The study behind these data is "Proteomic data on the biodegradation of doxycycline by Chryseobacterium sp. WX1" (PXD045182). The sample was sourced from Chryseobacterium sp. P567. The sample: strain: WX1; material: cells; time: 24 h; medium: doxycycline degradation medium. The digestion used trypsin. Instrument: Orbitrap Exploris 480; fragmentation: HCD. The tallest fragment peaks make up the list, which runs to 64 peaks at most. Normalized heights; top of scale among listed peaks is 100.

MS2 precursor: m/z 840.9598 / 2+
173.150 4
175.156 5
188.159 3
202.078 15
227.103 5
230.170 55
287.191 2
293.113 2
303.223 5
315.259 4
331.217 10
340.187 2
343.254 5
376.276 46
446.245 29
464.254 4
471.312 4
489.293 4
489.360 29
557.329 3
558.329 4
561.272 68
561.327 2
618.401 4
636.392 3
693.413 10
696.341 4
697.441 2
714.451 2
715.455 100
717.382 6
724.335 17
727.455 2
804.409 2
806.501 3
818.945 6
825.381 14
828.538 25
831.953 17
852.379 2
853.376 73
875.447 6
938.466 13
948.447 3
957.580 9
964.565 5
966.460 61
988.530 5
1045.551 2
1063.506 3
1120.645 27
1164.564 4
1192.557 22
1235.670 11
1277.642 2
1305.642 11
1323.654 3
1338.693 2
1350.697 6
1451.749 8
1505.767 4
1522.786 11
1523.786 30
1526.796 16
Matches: {"[+229.1629]-TDDYELPEIK[+229.1629]": "very strong"}
PTMs: a TMT 6/10/11-plex tag on the N-terminus and a TMT 6/10/11-plex tag on K10
Elemental formula: C70[13C]8H123N13[15N]2O25
Monoisotopic mass: 1679.9024 Da
Bond coverage: 9 of 9
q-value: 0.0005
Source protein: DUF5689 domain-containing protein (EU348_17615, A0A411DR90)
Neutral mass: 1679.905 Da
Residues whose order the peaks leave open: none
Ion assignments:
227.103  internal PE
230.170  tag ion
293.113  internal YE
303.223  a1
331.217  b1
340.187  internal ELP
376.276  y1
446.245  b2
489.360  y2
561.272  b3
618.401  y3
696.341  a4
697.441  y4-18
715.455  y4
724.335  b4
825.381  a5
828.538  y5
831.953  prec-18(2+)
853.376  b5
938.466  a6
948.447  b6-18
957.580  y6
966.460  b6
1063.506  b7
1120.645  y7
1164.564  a8
1192.557  b8
1235.670  y8
1277.642  a9
1305.642  b9
1350.697  y9